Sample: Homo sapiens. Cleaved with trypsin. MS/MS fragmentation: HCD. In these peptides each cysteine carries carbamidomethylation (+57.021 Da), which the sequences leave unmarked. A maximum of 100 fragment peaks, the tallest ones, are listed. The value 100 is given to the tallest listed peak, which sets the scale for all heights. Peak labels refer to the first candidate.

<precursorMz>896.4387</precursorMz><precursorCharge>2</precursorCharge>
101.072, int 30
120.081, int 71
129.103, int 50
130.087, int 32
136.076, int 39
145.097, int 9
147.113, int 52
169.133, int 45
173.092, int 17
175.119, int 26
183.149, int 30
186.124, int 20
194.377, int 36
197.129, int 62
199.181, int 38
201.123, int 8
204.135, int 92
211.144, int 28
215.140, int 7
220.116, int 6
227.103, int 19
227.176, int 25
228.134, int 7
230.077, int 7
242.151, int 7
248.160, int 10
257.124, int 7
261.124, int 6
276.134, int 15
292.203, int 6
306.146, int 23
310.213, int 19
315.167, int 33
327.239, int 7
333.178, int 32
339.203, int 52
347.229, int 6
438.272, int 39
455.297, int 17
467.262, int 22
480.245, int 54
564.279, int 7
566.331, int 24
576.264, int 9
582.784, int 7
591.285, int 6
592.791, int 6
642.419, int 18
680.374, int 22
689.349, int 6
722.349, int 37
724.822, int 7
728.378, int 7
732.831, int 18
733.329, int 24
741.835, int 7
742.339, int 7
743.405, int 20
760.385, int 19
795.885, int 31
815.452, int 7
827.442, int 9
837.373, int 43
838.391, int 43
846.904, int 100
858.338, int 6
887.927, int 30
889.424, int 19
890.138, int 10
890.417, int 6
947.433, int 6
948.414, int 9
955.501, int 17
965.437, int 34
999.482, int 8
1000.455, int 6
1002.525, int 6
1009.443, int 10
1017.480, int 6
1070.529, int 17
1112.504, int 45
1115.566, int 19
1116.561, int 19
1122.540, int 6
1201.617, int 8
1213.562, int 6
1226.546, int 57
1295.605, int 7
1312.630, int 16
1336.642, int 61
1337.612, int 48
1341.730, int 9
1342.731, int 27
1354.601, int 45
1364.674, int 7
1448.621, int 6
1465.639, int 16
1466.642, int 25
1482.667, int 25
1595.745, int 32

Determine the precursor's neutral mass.
Multiplying (m/z − 1.00728) by 2 gives a neutral mass of 1790.863 Da.

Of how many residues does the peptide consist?
The peptide is 15 residues long.

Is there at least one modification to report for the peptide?
Yes, namely deamidation on Q13.

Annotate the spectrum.
147.113 y1, 204.135 y2, 333.178 y3, 480.245 y4, 722.349 y6, 837.373 y7, 965.437 y8, 1112.504 y9, 1226.546 y10, 1354.601 y11, 1482.667 y12, 741.835 y12^2+, 1595.745 y13, 846.904 y14^2+, 197.129 b2, 310.213 b3, 438.272 b4, 566.331 b5, 680.374 b6, 827.442 b7, 955.501 b8, 1070.529 b9, 1312.630 b11, 129.103 y1-H2O, 130.087 y1-NH3, 186.124 y2-H2O, 315.167 y3-H2O, 948.414 y8-NH3, 1465.639 y12-NH3, 732.831 y12-H2O^2+, 733.329 y12-NH3^2+, 838.391 y14-NH3^2+, 292.203 b3-H2O, 1295.605 b11-NH3, 169.133 a2, 887.927 p-NH3^2+, 183.149 int PL-CO, 211.144 int PL, 230.077 int DN, 242.151 int LQ, 257.124 int QQ, 276.134 int FQ, 339.203 int PLQ, 467.262 int PLQQ, 728.378 int PLQQNF, 101.072 immonium Q, 120.081 immonium F, 742.339 y12^2+ isotope, 1466.642 y12-NH3 isotope

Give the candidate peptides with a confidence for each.
VPLQQNFQDNQFQ[+0.9840]GK
Confidence: near certain
Close rivals: nothing close

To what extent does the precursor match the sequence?
The calculated m/z comes out at 896.4367, for an error of +2.3 ppm.

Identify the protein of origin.
Neutrophil gelatinase-associated lipocalin (LCN2, P80188), residues 36 to 50.

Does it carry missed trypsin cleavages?
No.